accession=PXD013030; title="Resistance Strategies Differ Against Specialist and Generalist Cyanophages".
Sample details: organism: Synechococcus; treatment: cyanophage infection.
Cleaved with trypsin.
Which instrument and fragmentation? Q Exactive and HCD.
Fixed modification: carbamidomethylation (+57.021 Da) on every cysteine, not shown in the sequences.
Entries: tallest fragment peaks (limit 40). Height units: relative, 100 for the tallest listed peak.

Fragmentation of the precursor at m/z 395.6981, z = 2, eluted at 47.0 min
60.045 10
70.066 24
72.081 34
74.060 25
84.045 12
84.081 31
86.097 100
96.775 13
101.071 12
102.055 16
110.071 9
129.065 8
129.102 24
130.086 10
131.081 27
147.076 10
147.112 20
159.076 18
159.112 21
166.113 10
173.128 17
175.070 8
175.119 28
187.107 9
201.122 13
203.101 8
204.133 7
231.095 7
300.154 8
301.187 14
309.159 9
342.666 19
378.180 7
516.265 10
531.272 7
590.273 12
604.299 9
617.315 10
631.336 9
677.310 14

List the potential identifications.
{"LSSDSPGK": "firm"}

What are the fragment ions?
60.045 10 Imm-S
70.066 24 Imm-P
72.081 34 n/a
74.060 25 n/a
84.045 12 n/a
84.081 31 Imm-K-NH3
86.097 100 Imm-L/I
96.775 13 n/a
101.071 12 n/a
102.055 16 n/a
110.071 9 n/a
129.065 8 n/a
129.102 24 y1-H2O
130.086 10 y1-NH3
131.081 27 n/a
147.076 10 n/a
147.112 20 y1
159.076 18 n/a
159.112 21 n/a
166.113 10 n/a
173.128 17 a2
175.070 8 n/a
175.119 28 n/a
187.107 9 y2-NH3
201.122 13 b2
203.101 8 n/a
204.133 7 y2
231.095 7 n/a
300.154 8 n/a
301.187 14 y3
309.159 9 n/a
342.666 19 n/a
378.180 7 n/a
516.265 10 n/a
531.272 7 n/a
590.273 12 y6
604.299 9 n/a
617.315 10 n/a
631.336 9 n/a
677.310 14 y7

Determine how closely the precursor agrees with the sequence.
We calculate m/z 395.7007, so the error is -6.6 ppm.

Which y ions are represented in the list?
y1, y2, y3, y6 and y7.

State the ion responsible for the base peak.
Ion Imm-L/I is the peak at m/z 86.097: the immonium ion of leucine or isoleucine.